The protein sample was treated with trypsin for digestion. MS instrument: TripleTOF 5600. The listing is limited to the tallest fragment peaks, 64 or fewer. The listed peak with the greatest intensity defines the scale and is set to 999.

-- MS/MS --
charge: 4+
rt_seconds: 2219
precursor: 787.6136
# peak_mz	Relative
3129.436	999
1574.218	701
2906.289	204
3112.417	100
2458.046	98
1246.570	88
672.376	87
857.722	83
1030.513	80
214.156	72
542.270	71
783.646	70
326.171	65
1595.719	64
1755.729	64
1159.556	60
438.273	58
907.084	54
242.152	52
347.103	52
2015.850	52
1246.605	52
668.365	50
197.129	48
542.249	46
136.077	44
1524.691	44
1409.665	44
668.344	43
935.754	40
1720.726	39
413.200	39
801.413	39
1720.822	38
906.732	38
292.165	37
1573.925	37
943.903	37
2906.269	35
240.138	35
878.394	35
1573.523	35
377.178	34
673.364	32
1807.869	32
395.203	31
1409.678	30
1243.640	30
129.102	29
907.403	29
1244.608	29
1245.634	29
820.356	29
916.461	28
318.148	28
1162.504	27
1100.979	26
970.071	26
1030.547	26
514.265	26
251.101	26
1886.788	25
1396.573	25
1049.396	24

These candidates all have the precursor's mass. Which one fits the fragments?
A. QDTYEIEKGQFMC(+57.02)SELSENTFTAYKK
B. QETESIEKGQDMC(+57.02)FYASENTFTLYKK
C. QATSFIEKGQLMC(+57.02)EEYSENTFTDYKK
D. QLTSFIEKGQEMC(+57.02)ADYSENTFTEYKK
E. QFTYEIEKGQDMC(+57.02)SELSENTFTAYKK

Choice D, QLTSFIEKGQEMC(+57.02)ADYSENTFTEYKK.

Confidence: very strong
Peak identities:
438.273 → y3
668.365 → y5
916.461 → y7
1030.513 → y8
1159.556 → y9
1246.605 → y10
1409.665 → y11
1524.691 → y12
1595.719 → y13
1755.729 → y14
878.394 → y14++
1886.788 → y15
943.903 → y15++
2015.850 → y16
1100.979 → y18++
2458.046 → y20
857.722 → y21+++
906.732 → y22+++
935.754 → y23+++
2906.289 → y24
242.152 → b2
129.102 → y1-H2O
326.171 → b3-NH3
413.200 → b4-NH3
672.376 → b6-H2O
673.364 → b6-NH3
801.413 → b7-H2O
1243.640 → b11-H2O
1244.608 → b11-NH3
214.156 → a2
1574.218 → p++
347.103 → int C(+57.02)AD
136.077 → imm. Y